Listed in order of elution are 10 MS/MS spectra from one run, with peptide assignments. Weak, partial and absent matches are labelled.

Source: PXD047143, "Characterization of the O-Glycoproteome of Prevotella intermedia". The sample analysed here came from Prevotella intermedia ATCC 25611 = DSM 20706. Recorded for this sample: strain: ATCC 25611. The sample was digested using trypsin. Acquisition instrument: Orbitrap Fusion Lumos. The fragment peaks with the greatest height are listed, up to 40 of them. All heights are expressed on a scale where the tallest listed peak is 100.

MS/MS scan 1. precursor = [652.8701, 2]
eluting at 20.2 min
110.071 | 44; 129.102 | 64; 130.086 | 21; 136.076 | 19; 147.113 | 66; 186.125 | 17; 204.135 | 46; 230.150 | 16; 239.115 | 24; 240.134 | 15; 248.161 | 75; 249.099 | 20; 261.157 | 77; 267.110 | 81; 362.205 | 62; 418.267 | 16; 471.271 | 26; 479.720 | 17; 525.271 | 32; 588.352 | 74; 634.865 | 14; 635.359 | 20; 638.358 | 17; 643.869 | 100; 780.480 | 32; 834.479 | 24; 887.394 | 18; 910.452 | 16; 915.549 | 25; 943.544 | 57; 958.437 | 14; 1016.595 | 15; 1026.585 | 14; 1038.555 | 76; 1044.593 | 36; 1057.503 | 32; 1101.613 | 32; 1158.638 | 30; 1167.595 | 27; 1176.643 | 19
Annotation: 147.113 y1+ | 204.135 y2+ | 261.157 y3+ | 362.205 y4+ | 525.271 y5+ | 638.358 y6+ | 834.479 y8+ | 588.352 y10++ | 471.271 b3+ | 780.480 b6+ | 943.544 b7+ | 1044.593 b8+ | 1101.613 b9+ | 1158.638 b10+ | 129.102 y1-H2O+ | 130.086 y1-NH3+ | 186.125 y2-H2O+ | 1026.585 b8-H2O+ | 915.549 a7+ | 1016.595 a8+ | 643.869 precursor-H2O++ | 136.076 immonium Y
Candidates:
  EK(+57.02)RPVLYTGGK, moderate

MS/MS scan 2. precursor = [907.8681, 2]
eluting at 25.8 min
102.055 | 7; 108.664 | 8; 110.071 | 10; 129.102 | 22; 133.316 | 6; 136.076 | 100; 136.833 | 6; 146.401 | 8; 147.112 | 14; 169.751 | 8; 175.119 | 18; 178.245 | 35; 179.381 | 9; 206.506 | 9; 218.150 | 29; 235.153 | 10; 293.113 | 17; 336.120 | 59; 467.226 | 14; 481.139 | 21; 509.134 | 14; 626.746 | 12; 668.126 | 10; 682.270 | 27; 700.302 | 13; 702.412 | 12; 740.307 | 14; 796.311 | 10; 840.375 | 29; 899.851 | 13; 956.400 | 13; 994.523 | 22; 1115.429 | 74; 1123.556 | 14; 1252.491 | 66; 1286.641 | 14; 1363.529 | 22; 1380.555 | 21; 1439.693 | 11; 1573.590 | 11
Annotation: 175.119 y1+ | 467.226 y3+ | 840.375 y6+ | 1115.429 y8+ | 1252.491 y9+ | 626.746 y9++ | 1380.555 y10+ | 740.307 y11++ | 336.120 b3+ | 700.302 b6+ | 1363.529 y10-NH3+ | 682.270 y10-NH3++ | 293.113 int EY | 102.055 immonium E | 110.071 immonium H | 136.076 immonium Y
Candidates:
  DGYVQHC(+57.02)DE(+14.02)TEYER, low
  DGYVQHC(+57.02)DETE(+14.02)YER, low
The site of the modification is ambiguous.

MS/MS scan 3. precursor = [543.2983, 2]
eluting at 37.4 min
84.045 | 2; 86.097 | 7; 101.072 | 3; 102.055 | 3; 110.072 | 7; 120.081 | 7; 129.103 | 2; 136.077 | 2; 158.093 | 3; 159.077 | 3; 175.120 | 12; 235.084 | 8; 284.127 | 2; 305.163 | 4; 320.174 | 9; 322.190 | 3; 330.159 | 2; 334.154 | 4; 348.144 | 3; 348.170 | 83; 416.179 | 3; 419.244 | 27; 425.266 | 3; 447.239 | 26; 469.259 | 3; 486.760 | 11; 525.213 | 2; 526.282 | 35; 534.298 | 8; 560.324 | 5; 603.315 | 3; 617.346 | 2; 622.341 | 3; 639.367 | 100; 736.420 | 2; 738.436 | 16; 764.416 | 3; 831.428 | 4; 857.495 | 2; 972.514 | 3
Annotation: 175.120 y1+ | 322.190 y2+ | 469.259 y3+ | 526.282 y4+ | 639.367 y5+ | 738.436 y6+ | 972.514 y8+ | 486.760 y8++ | 348.170 b3+ | 447.239 b4+ | 560.324 b5+ | 617.346 b6+ | 764.416 b7+ | 158.093 y1-NH3+ | 305.163 y2-NH3+ | 622.341 y5-NH3+ | 330.159 b3-H2O+ | 320.174 a3+ | 419.244 a4+ | 736.420 a7+ | 534.298 precursor-H2O++ | 235.084 int D(-18.01)H | 334.154 int D(-18.01)HV | 86.097 immonium L/I | 110.072 immonium H | 120.081 immonium F
Candidates:
  ID(-18.01)HVLGFFR, high

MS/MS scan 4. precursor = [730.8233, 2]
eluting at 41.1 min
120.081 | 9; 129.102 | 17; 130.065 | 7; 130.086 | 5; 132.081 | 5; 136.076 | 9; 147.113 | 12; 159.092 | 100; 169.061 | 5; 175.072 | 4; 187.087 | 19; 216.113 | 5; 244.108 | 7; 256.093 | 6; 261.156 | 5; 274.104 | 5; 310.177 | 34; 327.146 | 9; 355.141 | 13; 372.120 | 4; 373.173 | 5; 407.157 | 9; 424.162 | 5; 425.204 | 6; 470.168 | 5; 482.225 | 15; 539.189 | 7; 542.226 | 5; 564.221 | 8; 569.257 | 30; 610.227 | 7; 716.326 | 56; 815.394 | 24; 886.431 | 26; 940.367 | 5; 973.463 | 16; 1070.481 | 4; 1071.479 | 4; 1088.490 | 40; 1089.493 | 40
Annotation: 147.113 y1+ | 310.177 y2+ | 425.204 y3+ | 482.225 y4+ | 569.257 y5+ | 716.326 y6+ | 815.394 y7+ | 886.431 y8+ | 973.463 y9+ | 1088.490 y10+ | 129.102 y1-H2O+ | 130.086 y1-NH3+ | 1070.481 y10-H2O+ | 169.061 b2-H2O+ | 355.141 b3-H2O+ | 470.168 b4-H2O+ | 216.113 int GW-CO | 244.108 int GW | 256.093 int N(+0.98)SA-H2O | 274.104 int N(+0.98)SA | 373.173 int N(+0.98)SAV | 407.157 int FSGD | 120.081 immonium F | 136.076 immonium Y | 159.092 immonium W | 1071.479 y10-H2O+ iso1 | 1089.493 y10+ iso1
Candidates:
  EGWN(+0.98)SAVFSGDYK, very high

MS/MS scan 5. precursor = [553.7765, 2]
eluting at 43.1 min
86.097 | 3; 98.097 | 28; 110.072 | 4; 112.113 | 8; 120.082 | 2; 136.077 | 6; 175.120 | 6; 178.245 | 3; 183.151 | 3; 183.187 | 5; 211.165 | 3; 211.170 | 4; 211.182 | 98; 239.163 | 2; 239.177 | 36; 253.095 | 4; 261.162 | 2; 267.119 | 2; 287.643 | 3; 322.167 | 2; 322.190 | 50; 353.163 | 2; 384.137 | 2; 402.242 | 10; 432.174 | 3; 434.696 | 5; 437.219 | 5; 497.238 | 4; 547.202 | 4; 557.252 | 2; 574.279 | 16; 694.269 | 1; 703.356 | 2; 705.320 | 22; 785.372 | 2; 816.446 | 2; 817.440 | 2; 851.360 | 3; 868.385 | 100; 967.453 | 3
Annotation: 175.120 y1+ | 322.190 y2+ | 437.219 y3+ | 574.279 y4+ | 287.643 y4++ | 705.320 y5+ | 353.163 y5++ | 868.385 y6+ | 434.696 y6++ | 967.453 y7+ | 239.177 b2+ | 402.242 b3+ | 785.372 b6+ | 557.252 y4-NH3+ | 851.360 y6-NH3+ | 112.113 a1+ | 211.182 a2+ | 253.095 int HD | 384.137 int MHD | 432.174 int YMH | 547.202 int YMHD | 86.097 immonium L/I | 110.072 immonium H | 120.082 immonium F | 136.077 immonium Y
Candidates:
  (+26.02)-LVYMHDFR, moderate

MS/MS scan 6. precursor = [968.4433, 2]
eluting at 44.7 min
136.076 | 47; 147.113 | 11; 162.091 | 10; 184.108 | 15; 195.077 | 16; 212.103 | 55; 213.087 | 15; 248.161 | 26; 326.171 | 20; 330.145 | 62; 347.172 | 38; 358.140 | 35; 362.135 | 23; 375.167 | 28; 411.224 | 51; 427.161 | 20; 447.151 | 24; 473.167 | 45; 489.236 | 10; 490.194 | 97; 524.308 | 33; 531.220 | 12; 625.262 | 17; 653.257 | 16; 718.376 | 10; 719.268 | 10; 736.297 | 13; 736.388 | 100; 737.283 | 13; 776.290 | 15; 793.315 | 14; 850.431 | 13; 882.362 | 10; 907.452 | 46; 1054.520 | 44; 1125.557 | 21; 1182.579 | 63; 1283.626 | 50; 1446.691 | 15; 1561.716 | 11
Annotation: 147.113 y1+ | 248.161 y2+ | 411.224 y3+ | 524.308 y4+ | 736.388 y6+ | 850.431 y7+ | 907.452 y8+ | 1054.520 y9+ | 1125.557 y10+ | 1182.579 y11+ | 1283.626 y12+ | 1446.691 y13+ | 1561.716 y14+ | 212.103 b2+ | 375.167 b3+ | 490.194 b4+ | 653.257 b5+ | 882.362 b8+ | 718.376 y6-H2O+ | 195.077 b2-NH3+ | 358.140 b3-NH3+ | 473.167 b4-NH3+ | 736.297 b6-H2O+ | 737.283 b6-NH3+ | 793.315 b7-H2O+ | 184.108 a2+ | 347.172 a3+ | 625.262 a5+ | 213.087 int PD | 326.171 int PDI | 489.236 int PDIY | 136.076 immonium Y
Candidates:
  (+26.02)-QGYDYTGAFGNPDIYTK, moderate

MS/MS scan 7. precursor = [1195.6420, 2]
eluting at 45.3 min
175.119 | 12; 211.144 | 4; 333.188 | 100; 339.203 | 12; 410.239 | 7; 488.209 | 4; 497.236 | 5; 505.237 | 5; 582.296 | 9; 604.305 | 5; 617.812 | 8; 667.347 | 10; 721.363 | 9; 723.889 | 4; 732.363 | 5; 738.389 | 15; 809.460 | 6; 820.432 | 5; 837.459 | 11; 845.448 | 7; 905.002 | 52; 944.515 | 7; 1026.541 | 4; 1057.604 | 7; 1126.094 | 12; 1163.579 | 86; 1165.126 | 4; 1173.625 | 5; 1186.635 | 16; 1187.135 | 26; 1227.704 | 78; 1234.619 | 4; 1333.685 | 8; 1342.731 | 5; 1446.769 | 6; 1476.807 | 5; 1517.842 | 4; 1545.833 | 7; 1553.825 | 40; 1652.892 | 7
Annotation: 175.119 y1+ | 333.188 y3+ | 505.237 y5+ | 604.305 y6+ | 732.363 y7+ | 845.448 y8+ | 944.515 y9+ | 1057.604 y10+ | 1333.685 b13+ | 667.347 b13++ | 1446.769 b14+ | 723.889 b14++ | 1545.833 b15+ | 488.209 y5-NH3+ | 1517.842 a15+ | 1186.635 precursor-H2O++ | 1187.135 precursor-NH3++
Candidates:
  LAQTGD(-18.01)RVPNDAIIVLQVGDGTR, very low
  LAQTGDRVPND(-18.01)AIIVLQVGDGTR, very low
  LAQT(-18.01)GDRVPNDAIIVLQVGDGTR, very low
The site of the modification is ambiguous.

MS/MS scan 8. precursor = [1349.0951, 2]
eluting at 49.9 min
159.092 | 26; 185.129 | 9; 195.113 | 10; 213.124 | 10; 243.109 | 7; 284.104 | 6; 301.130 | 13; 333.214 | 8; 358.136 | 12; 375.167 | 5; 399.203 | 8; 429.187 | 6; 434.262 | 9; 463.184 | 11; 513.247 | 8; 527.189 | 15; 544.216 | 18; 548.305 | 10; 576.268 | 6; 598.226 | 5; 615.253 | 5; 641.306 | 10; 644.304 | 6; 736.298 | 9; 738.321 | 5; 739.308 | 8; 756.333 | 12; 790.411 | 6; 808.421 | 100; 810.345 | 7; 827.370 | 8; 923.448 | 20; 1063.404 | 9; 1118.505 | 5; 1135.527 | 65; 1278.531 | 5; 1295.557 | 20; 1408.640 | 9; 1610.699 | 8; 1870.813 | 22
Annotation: 333.214 y3+ | 434.262 y4+ | 548.305 y5+ | 808.421 y7+ | 923.448 y8+ | 1135.527 y10+ | 1295.557 y11+ | 1408.640 y12+ | 1610.699 y14+ | 1870.813 y16+ | 213.124 b2+ | 399.203 b3+ | 513.247 b4+ | 641.306 b5+ | 756.333 b6+ | 827.370 b7+ | 790.411 y7-H2O+ | 1118.505 y10-NH3+ | 1278.531 y11-NH3+ | 195.113 b2-H2O+ | 738.321 b6-H2O+ | 739.308 b6-NH3+ | 810.345 b7-NH3+ | 185.129 a2+ | 243.109 int NQ | 301.130 int WN | 358.136 int NQD | 375.167 int PYN | 429.187 int WNQ | 463.184 int PYSD | 544.216 int WNQD | 576.268 int PYSDL | 736.298 int PYSDLC(+57.02) | 159.092 immonium W
Candidates:
  (+42.01)-AVWNQDAPYSDLC(+57.02)PDDPYNTSVK, moderate

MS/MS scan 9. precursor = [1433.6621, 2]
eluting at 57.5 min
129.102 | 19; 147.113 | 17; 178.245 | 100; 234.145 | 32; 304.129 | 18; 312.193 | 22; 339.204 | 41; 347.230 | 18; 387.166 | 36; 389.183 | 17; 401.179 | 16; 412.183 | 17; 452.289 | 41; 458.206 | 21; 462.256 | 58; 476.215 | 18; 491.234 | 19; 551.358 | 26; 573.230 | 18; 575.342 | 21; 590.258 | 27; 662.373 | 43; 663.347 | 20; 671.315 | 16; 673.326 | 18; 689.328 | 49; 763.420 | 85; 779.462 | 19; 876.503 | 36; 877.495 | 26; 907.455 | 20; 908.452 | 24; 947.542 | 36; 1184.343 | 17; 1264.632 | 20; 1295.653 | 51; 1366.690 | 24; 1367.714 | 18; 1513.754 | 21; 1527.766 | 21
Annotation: 147.113 y1+ | 234.145 y2+ | 347.230 y3+ | 462.256 y4+ | 575.342 y5+ | 662.373 y6+ | 763.420 y7+ | 876.503 y8+ | 947.542 y9+ | 1295.653 y12+ | 1366.690 y13+ | 1513.754 y14+ | 304.129 b2+ | 476.215 b4+ | 590.258 b5+ | 689.328 b6+ | 129.102 y1-H2O+ | 387.166 b3-H2O+ | 458.206 b4-H2O+ | 573.230 b5-NH3+ | 671.315 b6-H2O+ | 401.179 int NTAN
Candidates:
  (+42.01)-FNTANVTNM(+15.99)NGMFASC(+57.02)TALTSLDLSK, low
  (+42.01)-FNTANVTNMNGM(+15.99)FASC(+57.02)TALTSLDLSK, very low
The site of the modification is ambiguous.

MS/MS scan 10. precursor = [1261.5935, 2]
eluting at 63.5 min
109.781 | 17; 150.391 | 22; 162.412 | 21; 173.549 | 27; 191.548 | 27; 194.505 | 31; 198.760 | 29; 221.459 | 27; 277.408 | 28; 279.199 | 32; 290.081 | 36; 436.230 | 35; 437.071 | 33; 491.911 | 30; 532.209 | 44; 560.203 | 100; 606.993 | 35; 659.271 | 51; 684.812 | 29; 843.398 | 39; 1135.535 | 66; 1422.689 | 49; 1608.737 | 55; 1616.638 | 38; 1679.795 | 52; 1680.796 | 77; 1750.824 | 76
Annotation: 436.230 y3+ | 1135.535 y9+ | 1422.689 y12+ | 1608.737 y14+ | 1679.795 y15+ | 1750.824 y16+ | 560.203 b4+ | 659.271 b5+ | 843.398 b7+ | 290.081 int C(+57.02)E | 1680.796 y15+ iso1
Candidates:
  (+43.01)-LNC(+57.02)EVIAADATSVEDLENVFNR, very low